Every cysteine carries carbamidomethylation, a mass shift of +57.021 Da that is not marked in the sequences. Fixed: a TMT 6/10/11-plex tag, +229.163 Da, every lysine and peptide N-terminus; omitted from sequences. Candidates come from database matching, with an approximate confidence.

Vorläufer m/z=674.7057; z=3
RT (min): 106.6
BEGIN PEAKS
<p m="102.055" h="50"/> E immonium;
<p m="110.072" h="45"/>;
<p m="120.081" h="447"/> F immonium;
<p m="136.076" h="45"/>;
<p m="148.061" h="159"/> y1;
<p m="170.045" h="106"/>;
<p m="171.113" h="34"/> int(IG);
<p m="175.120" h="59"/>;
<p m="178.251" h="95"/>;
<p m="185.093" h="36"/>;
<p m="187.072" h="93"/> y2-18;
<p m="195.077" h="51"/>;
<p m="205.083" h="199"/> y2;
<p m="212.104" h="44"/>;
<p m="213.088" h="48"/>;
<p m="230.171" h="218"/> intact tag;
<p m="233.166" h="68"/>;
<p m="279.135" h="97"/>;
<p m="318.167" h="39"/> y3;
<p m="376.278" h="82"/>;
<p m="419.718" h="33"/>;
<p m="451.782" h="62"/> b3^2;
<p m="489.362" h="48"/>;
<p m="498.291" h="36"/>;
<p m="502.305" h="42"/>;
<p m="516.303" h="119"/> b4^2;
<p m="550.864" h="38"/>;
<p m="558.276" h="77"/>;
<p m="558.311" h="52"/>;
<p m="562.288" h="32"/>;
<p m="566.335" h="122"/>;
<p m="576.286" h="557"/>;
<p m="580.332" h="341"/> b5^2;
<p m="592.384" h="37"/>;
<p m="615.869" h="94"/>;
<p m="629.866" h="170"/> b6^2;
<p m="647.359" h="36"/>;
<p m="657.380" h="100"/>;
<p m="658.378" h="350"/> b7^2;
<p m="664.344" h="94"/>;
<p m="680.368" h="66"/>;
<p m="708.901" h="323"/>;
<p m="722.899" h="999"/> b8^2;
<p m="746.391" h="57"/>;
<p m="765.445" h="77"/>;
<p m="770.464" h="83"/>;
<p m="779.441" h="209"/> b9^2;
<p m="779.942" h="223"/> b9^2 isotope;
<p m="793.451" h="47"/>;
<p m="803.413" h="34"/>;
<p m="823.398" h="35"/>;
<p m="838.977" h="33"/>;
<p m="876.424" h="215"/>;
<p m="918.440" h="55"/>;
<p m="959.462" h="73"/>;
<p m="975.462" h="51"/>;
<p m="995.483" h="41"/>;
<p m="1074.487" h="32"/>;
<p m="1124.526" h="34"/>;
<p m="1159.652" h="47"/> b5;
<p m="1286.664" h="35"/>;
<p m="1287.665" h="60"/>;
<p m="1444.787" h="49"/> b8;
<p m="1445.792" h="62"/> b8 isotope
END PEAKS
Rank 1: WKEEQVGELFIGE (0.99)
Calculated monoisotopic mass: 2021.0875 Da
Error: +3.8 ppm
Intensity explained: 52%
Backbone bonds with an ion: 10 of 12
From protein: Fumarylacetoacetate (FAA) hydrolase (Dhaf_1979, B8FRA4)
Residues: 193-205
Precursor neutral mass: 2021.095 Da

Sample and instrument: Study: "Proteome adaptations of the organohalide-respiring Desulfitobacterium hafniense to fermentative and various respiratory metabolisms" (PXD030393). Organism: Desulfitobacterium hafniense DCB-2. Desulfitobacterium hafniense strain DCB-2 was grown in six conditions (pyruvate fermentation and five respiratory combinations of electron donors: pyruvate, lactate, H2; and acceptors: fumarate, the organohalide 3-chloro-4-hydroxyphenylacetate) to identify proteins linked to each energy metabolism. Triplicate cultures (18 samples) were split over two TMT10plex sets with a pooled bridge channel, each set fractionated into 12 OFF-Gel fractions. Experimental condition: strain: DCB-2; material: cells; extract: OFF-Gel peptide fraction; fraction: 01. Cleaved with trypsin. The instrument in this experiment was Orbitrap Fusion Lumos; ions were fragmented by HCD.